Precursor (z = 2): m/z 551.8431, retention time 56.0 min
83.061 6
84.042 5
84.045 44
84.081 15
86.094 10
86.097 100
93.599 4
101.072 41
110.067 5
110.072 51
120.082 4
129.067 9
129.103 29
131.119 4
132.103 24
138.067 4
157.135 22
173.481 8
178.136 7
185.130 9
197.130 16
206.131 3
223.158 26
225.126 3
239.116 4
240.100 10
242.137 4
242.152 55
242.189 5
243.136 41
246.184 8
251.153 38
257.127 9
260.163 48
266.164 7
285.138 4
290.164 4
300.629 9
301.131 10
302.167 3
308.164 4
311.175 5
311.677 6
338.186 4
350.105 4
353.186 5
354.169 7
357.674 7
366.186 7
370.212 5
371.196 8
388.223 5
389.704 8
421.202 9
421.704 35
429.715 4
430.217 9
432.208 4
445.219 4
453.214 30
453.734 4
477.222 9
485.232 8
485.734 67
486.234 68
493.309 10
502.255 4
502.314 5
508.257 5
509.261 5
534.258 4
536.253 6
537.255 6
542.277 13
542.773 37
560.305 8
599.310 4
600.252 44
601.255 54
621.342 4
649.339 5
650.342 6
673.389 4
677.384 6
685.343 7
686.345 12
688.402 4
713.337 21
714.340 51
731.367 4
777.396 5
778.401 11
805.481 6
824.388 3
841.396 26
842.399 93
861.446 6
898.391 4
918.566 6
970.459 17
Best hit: AILKFFHKV
Estimated probability: 0.90
Chemical formula: C56H87N13O10; Monoisotopic mass: 1101.6699 Da; Bonds covered: 5 of 8; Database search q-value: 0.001; Protein: TBC1 domain family member 24 (TBC1D24, Q9ULP9); Residues: 246-254; Taxon: Homo sapiens; Observed mass: 1101.672 Da; Residues whose order the peaks leave open: A1-I2, F5-H7
Annotation: L/I immonium (86.097), H immonium (110.072), a2 (157.135), K-NH3 immonium (84.081), b8^2+ (493.309), b2 (185.130), y2 (246.184), y6 (805.481), y5 (677.384), y7 (918.566), F immonium (120.082)
Likely co-fragmented peptide: HLSDM[+15.9949]LQQL [z=2] - y1 (132.103), b2 (251.153), y2 (260.163), b3 (338.186), y3 (388.223), b4 (453.214), b5 (600.252), b6 (713.337), b7 (841.396)

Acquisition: The sample derives from Homo sapiens. Recorded for this sample: run type: fraction series; strain: SK-N-MC expressing HLA-A*02:01; material: cells; health: Ewing sarcoma; treatment: interferon gamma; dose: 100 IU/mL; time: 24 h; extract: HLA class I peptides (bb7.2 immunoprecipitation); fraction: 4. No enzymatic digestion preceded the measurement of these peptides. Data were collected with HCD fragmentation on Orbitrap Fusion.